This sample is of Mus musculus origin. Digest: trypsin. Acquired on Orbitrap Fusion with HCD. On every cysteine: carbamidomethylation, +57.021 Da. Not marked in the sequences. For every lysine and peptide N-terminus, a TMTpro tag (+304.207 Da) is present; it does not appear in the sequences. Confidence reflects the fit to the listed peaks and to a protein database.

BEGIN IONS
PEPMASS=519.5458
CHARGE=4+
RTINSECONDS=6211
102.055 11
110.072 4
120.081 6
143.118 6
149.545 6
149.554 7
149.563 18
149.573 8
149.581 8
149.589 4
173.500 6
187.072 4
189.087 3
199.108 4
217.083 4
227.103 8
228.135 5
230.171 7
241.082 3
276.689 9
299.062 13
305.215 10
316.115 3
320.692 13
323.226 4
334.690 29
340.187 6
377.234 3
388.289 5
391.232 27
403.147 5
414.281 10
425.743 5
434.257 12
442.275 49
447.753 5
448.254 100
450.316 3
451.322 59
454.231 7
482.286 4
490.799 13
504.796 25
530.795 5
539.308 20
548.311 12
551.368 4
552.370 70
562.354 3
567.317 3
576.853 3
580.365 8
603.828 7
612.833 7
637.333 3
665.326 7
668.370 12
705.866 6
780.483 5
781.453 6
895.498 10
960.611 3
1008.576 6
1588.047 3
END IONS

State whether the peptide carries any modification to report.
No.

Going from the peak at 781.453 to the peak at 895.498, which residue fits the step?
The match is asparagine (N): gap 114.045, residue mass 114.043.

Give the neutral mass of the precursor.
From (m/z − 1.00728) × 4 we get 2074.154 Da.

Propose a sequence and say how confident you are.
HPELNISEEGITK
ID confidence: 0.99

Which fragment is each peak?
{"451.322": "y1+", "552.370": "y2+", "276.689": "y2++", "442.275": "b1+", "668.370": "b3+", "334.690": "b3++", "781.453": "b4+", "391.232": "b4++", "895.498": "b5+", "448.254": "b5++", "1008.576": "b6+", "504.796": "b6++", "548.311": "b7++", "612.833": "b8++", "705.866": "b10++", "539.308": "b7-H2O++", "603.828": "b8-H2O++", "414.281": "a1+", "187.072": "EG internal", "189.087": "SE-CO internal", "199.108": "PE-CO internal", "217.083": "SE internal", "227.103": "PE internal", "228.135": "LN internal", "316.115": "EEG internal", "340.187": "PEL internal", "403.147": "SEEG internal", "454.231": "PELN internal", "567.317": "PELNI internal", "102.055": "imm(E)", "110.072": "imm(H)", "305.215": "intact tag"}

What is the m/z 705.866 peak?
It is b10++ at m/z 705.866: the first 10 residues (HPELNISEEG), charge 2+.